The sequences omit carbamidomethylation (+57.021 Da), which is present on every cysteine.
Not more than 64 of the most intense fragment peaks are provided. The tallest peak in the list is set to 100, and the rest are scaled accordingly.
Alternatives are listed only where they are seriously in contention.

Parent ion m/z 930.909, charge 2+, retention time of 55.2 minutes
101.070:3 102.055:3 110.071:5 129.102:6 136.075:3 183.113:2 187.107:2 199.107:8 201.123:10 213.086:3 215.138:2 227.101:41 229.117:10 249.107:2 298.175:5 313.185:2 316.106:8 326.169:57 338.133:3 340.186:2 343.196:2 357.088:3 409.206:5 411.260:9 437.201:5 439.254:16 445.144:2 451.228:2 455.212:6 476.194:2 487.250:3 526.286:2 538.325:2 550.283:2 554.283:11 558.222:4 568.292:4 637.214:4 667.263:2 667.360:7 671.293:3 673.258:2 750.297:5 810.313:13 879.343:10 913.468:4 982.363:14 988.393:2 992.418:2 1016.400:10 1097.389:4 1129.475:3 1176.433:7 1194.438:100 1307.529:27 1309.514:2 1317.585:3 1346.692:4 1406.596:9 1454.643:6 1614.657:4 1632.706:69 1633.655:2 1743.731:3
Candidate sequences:
1. VEPEVLPDGDHDLEHC, probability 99%
Backbone bonds with an ion: 11 of 15
Protein match: Fructose-bisphosphate aldolase B (Aldob, Q91Y97)
Position in protein: 187-202
Measured neutral mass: 1859.803 Da
Residues whose order the peaks leave open: V1-E2, G9-D10, D12-L13, H15-C16
Fragment ions:
m/z 102.06: Imm-E
m/z 110.07: Imm-H
m/z 199.11: EP-CO internal
m/z 201.12: a2
m/z 213.09: PD internal
m/z 227.10: EP internal
m/z 229.12: b2
m/z 298.18: a3
m/z 316.11: y2
m/z 326.17: b3
m/z 437.20: b4-H2O
m/z 439.25: PEVL internal
m/z 445.14: y3
m/z 455.21: b4
m/z 526.29: a5
m/z 554.28: b5
m/z 637.21: PDGDHD internal
m/z 667.36: b6
m/z 673.26: y5
m/z 810.31: y6
m/z 982.36: y8
m/z 1097.39: y9
m/z 1176.43: y10-H2O
m/z 1194.44: y10
m/z 1307.53: y11
m/z 1406.60: y12
m/z 1743.73: y15-H2O

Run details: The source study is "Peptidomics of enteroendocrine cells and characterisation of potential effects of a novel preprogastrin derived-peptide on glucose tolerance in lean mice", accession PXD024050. The sample is from Mus musculus. No protease was added before measurement. Recorded on Q Exactive.